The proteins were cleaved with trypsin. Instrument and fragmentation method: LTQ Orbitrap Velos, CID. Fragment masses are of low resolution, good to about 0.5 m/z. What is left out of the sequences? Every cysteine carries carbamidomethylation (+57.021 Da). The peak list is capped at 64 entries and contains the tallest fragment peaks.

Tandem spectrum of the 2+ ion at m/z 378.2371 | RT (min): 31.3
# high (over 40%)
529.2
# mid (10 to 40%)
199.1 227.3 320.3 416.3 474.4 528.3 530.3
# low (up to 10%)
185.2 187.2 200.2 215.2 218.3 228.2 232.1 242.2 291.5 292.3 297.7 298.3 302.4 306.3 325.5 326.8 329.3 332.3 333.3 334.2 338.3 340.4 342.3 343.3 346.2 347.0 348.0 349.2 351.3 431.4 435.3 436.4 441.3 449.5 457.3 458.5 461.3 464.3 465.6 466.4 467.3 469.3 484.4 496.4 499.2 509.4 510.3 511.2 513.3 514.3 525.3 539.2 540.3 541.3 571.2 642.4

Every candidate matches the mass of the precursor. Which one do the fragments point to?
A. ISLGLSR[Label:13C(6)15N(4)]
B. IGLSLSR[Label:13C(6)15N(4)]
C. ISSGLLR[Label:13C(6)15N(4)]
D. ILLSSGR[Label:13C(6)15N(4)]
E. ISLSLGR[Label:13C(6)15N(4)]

Candidate D.

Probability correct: 0.99
Interpreted peaks:
529.2,y5
227.3,b2
199.1,a2
416.3,y4
530.3,y5 iso1
340.4,b3
514.3,b5
642.4,y6
496.4,b5-H2O
185.2,y1
329.3,y3
242.2,y2